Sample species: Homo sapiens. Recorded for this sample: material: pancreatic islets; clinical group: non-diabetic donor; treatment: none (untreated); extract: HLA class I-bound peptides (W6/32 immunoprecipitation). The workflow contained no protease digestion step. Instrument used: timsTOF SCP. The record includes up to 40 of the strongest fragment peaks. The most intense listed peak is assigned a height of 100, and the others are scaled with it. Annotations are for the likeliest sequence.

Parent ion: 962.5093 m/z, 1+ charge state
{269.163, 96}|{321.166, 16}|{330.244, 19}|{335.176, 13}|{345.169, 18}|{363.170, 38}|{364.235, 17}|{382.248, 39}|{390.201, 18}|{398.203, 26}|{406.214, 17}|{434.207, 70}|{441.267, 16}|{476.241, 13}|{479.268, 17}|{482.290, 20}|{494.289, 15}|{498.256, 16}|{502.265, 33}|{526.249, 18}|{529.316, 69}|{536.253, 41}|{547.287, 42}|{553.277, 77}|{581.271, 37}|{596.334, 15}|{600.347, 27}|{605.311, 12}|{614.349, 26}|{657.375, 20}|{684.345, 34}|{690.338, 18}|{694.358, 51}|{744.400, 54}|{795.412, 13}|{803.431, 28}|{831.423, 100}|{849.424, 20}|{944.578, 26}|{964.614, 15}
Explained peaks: 269.163 [y2], 382.248 [y3], 529.316 [y4], 600.347 [y5], 657.375 [y6], 744.400 [y7], 363.170 [b4], 434.207 [b5], 581.271 [b6], 694.358 [b7], 831.423 [b8], 364.235 [y3-18], 335.176 [a4], 406.214 [a5], 553.277 [a6], 803.431 [a8]
Peptide: FASGAFLHI [0.99]
Molecular formula: C47H67N11O11; Calculated mass: 961.5022 Da; Share of listed intensity explained: 60%; Backbone bonds with an ion: 7 of 8; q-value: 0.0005; From protein: Programmed cell death 6-interacting protein (PDCD6IP, Q8WUM4); Location: 155-163; Protein's organism: Homo sapiens